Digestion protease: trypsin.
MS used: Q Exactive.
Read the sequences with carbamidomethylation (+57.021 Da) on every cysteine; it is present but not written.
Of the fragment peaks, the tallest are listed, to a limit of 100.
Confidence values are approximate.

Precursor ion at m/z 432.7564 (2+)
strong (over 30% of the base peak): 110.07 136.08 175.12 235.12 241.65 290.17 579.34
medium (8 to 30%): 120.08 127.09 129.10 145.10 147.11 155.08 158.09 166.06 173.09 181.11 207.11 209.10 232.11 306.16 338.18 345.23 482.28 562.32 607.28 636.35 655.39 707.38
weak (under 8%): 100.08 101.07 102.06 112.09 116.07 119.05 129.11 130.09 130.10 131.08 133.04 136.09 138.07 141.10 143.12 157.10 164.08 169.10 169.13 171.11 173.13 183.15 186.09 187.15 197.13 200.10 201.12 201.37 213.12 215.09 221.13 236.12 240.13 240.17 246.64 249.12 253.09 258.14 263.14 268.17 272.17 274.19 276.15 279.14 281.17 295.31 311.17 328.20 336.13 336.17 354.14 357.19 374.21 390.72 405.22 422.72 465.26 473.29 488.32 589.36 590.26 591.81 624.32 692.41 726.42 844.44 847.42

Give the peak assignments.
immonium H at 110.07; immonium R-NH3 at 112.09; immonium R at 129.11; internal AV-CO at 143.12; a2 at 145.10; b2-H2O at 155.08; y1-NH3 at 158.09; internal AV at 171.11; b2 at 173.09; y1 at 175.12; internal HA-CO at 181.11; internal HA at 209.10; y4 2+ at 241.65; b3-H2O at 268.17; y2 at 274.19; y5 2+ at 290.17; internal PHA at 306.16; y3-NH3 at 328.20; y3 at 345.23; internal PHAV at 405.22; y4-NH3 at 465.26; y4 at 482.28; y5-NH3 at 562.32; y5 at 579.34; y6 at 692.41

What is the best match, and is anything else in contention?
ATIPHAVR, firm, 99%

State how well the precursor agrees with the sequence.
Error +0.6 ppm vs. calculated m/z 432.7561.

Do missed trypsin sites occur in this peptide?
Missed sites: 0.